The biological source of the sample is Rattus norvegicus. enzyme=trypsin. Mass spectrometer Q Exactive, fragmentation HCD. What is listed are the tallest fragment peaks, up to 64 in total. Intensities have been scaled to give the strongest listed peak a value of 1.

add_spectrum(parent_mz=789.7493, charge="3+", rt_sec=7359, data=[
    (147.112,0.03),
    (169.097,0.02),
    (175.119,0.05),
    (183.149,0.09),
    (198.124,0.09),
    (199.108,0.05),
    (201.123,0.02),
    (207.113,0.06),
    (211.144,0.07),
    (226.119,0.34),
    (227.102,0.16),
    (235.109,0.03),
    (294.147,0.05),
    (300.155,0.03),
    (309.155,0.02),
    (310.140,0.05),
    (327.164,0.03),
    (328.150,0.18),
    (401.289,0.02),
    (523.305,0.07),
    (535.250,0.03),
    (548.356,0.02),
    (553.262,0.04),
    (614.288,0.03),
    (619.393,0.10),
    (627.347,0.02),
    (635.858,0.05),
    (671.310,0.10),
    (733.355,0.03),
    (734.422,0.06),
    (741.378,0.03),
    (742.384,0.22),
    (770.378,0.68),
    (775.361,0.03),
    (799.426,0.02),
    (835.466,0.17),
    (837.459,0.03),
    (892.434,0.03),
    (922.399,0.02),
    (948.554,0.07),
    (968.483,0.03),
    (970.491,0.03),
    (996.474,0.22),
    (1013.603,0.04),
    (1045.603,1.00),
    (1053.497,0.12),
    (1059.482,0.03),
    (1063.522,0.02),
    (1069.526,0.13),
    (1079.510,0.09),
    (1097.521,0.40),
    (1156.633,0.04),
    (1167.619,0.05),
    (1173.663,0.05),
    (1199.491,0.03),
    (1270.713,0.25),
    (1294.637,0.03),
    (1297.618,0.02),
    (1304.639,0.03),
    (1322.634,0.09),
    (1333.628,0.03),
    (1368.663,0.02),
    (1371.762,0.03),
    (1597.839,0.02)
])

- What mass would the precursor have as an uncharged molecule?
  First m/z − 1.00728, then × 3: 2366.226 Da.

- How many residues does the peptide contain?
  21 amino acid residues.

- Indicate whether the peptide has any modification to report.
  Modifications to report: none.

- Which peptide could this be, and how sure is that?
  RAQEEGVPETPQPLTDAFLLR
Assignment confidence: 99%

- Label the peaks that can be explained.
  175.119	y_1
183.149	internal PL-CO
198.124	internal PQ-CO
199.108	internal TP
211.144	internal PL
226.119	internal PQ
227.102	internal PE
309.155	internal TPQ-H2O
310.140	internal PET-H2O
327.164	internal TPQ
328.150	internal PET
401.289	y_3
523.305	y_9²⁺
548.356	y_4
553.262	internal PETPQ
614.288	b_5
619.393	y_5
627.347	y_11-NH3²⁺
635.858	y_11²⁺
671.310	b_6
734.422	y_6
742.384	a_7
770.378	b_7
799.426	y_14²⁺
835.466	y_7
948.554	y_8
968.483	a_9
996.474	b_9
1045.603	y_9
1069.526	a_10
1079.510	b_10-H2O
1097.521	b_10
1156.633	y_10-NH3
1173.663	y_10
1270.713	y_11
1294.637	a_12
1322.634	b_12
1371.762	y_12

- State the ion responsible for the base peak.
  The ion y_9 accounts for m/z 1045.603: the last 9 residues (PLTDAFLLR), charge 1+.

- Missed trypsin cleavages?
  missed=1; after R1.

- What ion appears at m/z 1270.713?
  m/z 1270.713: y_11, the last 11 residues (PQPLTDAFLLR), charge 1+.

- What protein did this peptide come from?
  Alpha-tocopherol transfer protein (Ttpa, P41034), residues 34 to 54.